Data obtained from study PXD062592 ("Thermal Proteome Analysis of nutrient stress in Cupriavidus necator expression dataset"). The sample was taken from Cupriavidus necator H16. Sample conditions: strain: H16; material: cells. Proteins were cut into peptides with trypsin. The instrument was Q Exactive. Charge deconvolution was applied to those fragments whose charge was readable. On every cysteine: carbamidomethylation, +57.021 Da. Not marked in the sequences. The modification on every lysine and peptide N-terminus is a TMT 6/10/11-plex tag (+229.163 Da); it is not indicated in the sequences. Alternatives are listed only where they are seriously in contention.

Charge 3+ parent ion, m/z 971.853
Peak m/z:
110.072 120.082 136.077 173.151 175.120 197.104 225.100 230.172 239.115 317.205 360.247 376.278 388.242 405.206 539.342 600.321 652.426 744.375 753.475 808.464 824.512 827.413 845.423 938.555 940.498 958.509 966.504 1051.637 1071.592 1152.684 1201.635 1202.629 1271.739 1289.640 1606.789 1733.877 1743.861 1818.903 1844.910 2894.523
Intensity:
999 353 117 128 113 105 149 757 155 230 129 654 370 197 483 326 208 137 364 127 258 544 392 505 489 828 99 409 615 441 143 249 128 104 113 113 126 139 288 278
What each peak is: 110.072 = Imm-H, 958.509 = b8, 230.172 = tag ion, 376.278 = y1, 1071.592 = b9, 827.413 = b7-H2O, 938.555 = y6, 940.498 = b8-H2O, 539.342 = y2, 1152.684 = y8, 1051.637 = y7, 845.423 = b7, 388.242 = b2, 753.475 = y4, 120.082 = Imm-F, 600.321 = b4, 1844.910 = b16-H2O, 824.512 = y5, 1202.629 = b10, 317.205 = b1, 652.426 = y3, 239.115 = internal HT, 225.100 = internal SH, 744.375 = b6, 360.247 = a2, 1271.739 = y9-H2O, 1743.861 = b15-H2O, 136.077 = Imm-Y, 197.104 = internal SH-CO
Proposed peptides: {"SAPDGSTLLMSFTSHTINATLYK": "firm, 99%"}
PTMs: only the fixed ones
Chemical formula: C124[13C]8H211N29[15N]2O40S
Theoretical neutral mass: 2912.5359 Da
Matched intensity: 87%
Backbone bonds with an ion: 16 of 22
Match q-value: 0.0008
Taxon: Cupriavidus necator